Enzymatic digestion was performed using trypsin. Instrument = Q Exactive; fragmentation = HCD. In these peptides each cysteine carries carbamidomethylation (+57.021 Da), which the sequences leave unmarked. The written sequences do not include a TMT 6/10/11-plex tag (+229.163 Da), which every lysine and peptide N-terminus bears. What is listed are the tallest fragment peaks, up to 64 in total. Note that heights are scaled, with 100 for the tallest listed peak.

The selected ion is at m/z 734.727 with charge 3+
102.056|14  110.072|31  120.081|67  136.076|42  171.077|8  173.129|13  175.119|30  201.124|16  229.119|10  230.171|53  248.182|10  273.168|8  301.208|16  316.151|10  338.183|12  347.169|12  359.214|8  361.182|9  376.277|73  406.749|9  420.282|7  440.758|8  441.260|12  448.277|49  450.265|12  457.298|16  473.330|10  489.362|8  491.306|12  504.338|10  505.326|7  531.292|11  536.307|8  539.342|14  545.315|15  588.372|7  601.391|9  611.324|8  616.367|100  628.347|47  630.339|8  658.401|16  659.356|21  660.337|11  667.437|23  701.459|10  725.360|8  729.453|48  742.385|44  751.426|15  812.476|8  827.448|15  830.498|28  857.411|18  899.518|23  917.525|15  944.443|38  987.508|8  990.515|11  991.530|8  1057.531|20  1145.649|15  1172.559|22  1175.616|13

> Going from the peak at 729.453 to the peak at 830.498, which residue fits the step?
The residue matching the gap of 101.045 is threonine (T), residue mass 101.048.

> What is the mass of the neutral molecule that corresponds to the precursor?
With 1.00728 as the proton mass, (m/z − 1.00728) × 3 = 2201.159 Da.

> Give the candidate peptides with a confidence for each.
* AFPALTSLDLSDNPGLGER, 99%

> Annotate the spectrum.
Imm-E	102.056
Imm-F	120.081
int. SL-28	173.129
y1	175.119
int. SL	201.124
int. LD	229.119
tag ion	230.171
b1	301.208
int. SLD	316.151
y3	361.182
a2	420.282
b2	448.277
y5	531.292
a4	588.372
b4	616.367
y6	628.347
a5	701.459
y7-17	725.360
b5	729.453
y7	742.385
b6	830.498
y8	857.411
b7-18	899.518
b7	917.525
y9	944.443
y10	1057.531
b9	1145.649
y11	1172.559

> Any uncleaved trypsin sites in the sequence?
There are none.

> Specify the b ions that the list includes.
b1, b2, b4, b5, b6, b7 and b9.

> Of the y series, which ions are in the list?
y1, y3, y5, y6, y7, y8, y9, y10 and y11.